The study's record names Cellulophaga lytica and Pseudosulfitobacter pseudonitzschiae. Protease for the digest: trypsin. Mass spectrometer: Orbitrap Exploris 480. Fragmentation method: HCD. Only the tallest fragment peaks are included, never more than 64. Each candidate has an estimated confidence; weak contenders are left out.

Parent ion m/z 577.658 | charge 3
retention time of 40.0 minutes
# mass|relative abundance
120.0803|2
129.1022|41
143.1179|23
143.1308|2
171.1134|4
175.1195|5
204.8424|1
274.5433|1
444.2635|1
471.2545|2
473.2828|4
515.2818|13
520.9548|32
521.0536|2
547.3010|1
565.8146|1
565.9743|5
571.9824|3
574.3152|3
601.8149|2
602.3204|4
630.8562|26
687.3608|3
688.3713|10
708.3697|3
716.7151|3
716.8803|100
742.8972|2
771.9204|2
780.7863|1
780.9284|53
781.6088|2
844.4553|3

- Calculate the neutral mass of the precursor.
  The calculation (m/z − 1.00728) × 3 returns 1729.952 Da.

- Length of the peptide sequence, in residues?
  15 residues.

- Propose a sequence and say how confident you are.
  GLKGDLFRELENLAR
Posterior probability: 0.99

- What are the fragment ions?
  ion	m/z
imm(F)	120.0803
a2	143.1179
b2	171.1134
y1	175.1195
b8 2+	444.2635
b5	471.2545
y4	473.2828
y13 3+	520.9548
precursor-NH3 3+	571.9824
y9 2+	574.3152
y5	602.3204
y10 2+	630.8562
y11 2+	688.3713
y12-NH3 2+	708.3697
y12 2+	716.8803
y13-H2O 2+	771.9204
y13 2+	780.9284
y7	844.4553